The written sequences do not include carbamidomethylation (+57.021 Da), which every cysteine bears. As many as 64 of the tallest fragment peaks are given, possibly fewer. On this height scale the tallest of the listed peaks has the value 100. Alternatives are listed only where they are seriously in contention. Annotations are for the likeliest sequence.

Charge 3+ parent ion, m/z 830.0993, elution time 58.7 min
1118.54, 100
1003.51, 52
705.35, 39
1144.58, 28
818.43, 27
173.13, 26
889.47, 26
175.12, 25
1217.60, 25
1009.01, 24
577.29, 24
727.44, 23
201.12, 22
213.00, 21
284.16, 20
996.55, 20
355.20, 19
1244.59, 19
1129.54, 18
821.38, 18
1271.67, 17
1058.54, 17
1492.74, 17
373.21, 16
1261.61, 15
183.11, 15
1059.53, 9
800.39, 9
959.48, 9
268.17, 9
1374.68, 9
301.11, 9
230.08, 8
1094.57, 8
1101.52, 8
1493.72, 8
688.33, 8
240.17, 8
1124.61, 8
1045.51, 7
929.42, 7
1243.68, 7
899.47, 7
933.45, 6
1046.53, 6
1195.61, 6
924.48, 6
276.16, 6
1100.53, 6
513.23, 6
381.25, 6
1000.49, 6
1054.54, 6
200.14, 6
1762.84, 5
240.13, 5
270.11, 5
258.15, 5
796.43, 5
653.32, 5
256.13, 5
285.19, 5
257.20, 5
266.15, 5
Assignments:
| m/z | ion |
|---|---|
| 173.13 | a2 |
| 175.12 | y1 |
| 183.11 | b2-H2O |
| 201.12 | b2 |
| 230.08 | internal-N[+0.9840]N |
| 270.11 | internal-PGD |
| 284.16 | b3-H2O |
| 301.11 | internal-GDQ |
| 355.20 | b4-H2O |
| 373.21 | b4 |
| 577.29 | y5 |
| 688.33 | y6-NH3 |
| 705.35 | y6 |
| 727.44 | b7 |
| 818.43 | y7 |
| 889.47 | y8 |
| 959.48 | y17^2 |
| 996.55 | b10 |
| 1000.49 | y18-NH3^2 |
| 1003.51 | y9 |
| 1009.01 | y18^2 |
| 1058.54 | y19^2 |
| 1100.53 | y10-H2O |
| 1101.52 | y10-NH3 |
| 1118.54 | y10 |
| 1124.61 | b11 |
| 1144.58 | y21^2 |
| 1217.60 | y11 |
| 1243.68 | a12 |
| 1271.67 | b12 |
| 1492.74 | y13 |
ID: VTTAVVRPGDQFVN[+0.9840]NAIQTATER
Estimated confidence: 95%
Other candidates: none found
Theoretical neutral mass: 2487.2718 Da
Mass error: +1.7 ppm
Matched intensity: 71%
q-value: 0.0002
Protein's organism: Dreissena polymorpha
Neutral mass: 2487.276 Da
Order not fixed by the main ion series: V1-T2, T3-A4, P8-D10, T19-E22

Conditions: The sample was taken from Dreissena polymorpha. Digestion protease: trypsin. Instrument: Q Exactive HF.